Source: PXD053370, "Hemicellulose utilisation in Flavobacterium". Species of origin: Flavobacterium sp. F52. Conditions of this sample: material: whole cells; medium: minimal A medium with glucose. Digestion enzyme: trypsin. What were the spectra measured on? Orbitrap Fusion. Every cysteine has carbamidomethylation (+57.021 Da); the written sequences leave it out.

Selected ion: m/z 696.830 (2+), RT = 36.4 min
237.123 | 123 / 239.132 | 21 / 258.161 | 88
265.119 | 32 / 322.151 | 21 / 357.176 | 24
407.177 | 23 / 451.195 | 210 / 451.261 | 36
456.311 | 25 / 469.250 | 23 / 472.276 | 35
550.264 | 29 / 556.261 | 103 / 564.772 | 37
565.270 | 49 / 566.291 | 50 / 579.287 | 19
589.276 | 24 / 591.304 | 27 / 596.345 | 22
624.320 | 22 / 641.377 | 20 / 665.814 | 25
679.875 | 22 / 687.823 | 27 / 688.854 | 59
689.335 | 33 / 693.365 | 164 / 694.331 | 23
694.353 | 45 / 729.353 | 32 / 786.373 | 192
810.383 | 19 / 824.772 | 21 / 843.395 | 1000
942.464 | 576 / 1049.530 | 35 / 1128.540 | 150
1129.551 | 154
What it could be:
* TYWVGGYDYIR | firm, 99%
Molecular formula: C67H89N15O18
Intensity explained: 78%
Cleavages seen: 7 of 10
Explained peaks: 451.261: y3 | 566.291: y4 | 729.353: y5 | 786.373: y6 | 843.395: y7 | 942.464: y8 | 1128.540: y9 | 564.772: y9 2+ | 265.119: b2 | 451.195: b3 | 550.264: b4 | 556.261: y9-NH3 2+ | 589.276: b5-H2O | 237.123: a2 | 687.823: precursor-H2O 2+ | 565.270: y9 2+ isotope | 1129.551: y9 isotope